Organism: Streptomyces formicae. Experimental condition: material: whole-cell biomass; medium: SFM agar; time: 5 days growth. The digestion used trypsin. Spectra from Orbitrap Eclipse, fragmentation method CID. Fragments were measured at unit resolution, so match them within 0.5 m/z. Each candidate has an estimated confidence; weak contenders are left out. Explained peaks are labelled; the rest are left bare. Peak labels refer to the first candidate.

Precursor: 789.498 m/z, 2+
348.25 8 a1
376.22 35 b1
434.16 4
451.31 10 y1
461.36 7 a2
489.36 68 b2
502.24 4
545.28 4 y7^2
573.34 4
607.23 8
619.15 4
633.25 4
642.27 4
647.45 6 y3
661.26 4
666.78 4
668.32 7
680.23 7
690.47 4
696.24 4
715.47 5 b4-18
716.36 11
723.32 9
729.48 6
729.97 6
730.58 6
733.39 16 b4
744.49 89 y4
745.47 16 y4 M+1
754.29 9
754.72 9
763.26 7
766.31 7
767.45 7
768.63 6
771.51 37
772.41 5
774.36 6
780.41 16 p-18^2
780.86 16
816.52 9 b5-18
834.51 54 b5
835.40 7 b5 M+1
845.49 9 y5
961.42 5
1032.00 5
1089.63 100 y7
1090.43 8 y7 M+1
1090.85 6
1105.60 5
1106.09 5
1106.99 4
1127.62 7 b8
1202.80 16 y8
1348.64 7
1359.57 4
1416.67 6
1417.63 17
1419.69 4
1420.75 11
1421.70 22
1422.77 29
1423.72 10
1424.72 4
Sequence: (tmtpro)-ALPFTPPVK(tmtpro)
Estimated confidence: very strong, 99%
Alternatives: none in contention
Modifications: a TMTpro tag on the N-terminus and a TMTpro tag on K9; Theoretical neutral mass: 1576.9838 Da; Explained intensity: 58%; Backbone bonds with an ion: 6 of 8; Protein: GntR-family transcriptional regulator DevA, required for proper development (KY5_3778c, A0A291QBB3); Organism: Streptomyces formicae; Observed mass: 1576.981 Da